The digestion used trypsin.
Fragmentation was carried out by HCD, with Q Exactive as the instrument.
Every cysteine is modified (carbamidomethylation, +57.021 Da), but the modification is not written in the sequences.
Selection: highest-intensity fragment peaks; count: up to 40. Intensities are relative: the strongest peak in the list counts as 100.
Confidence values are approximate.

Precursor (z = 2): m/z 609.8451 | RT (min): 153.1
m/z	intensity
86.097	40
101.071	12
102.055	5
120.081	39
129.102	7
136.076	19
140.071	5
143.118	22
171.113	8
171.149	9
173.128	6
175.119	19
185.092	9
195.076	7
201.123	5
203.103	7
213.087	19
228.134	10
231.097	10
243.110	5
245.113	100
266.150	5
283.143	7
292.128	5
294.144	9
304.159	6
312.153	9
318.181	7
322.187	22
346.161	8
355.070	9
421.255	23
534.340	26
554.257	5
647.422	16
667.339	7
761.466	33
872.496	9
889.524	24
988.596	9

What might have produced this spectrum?
ETVQNLLVFR
Confidence: 99%
Not ruled out: none

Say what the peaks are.
86.10 = imm. L/I; 101.07 = imm. Q; 102.06 = a1+; 120.08 = imm. F; 173.13 = internal-TV-CO; 175.12 = y1+; 201.12 = internal-TV; 203.10 = a2+; 213.09 = b2-H2O+; 228.13 = internal-VQ; 231.10 = b2+; 243.11 = internal-QN; 312.15 = b3-H2O+; 322.19 = y2+; 421.26 = y3+; 534.34 = y4+; 554.26 = b5-H2O+; 647.42 = y5+; 667.34 = b6-H2O+; 761.47 = y6+; 872.50 = y7-NH3+; 889.52 = y7+; 988.60 = y8+

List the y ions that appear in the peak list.
y1, y2, y3, y4, y5, y6, y7 and y8.

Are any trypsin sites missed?
No.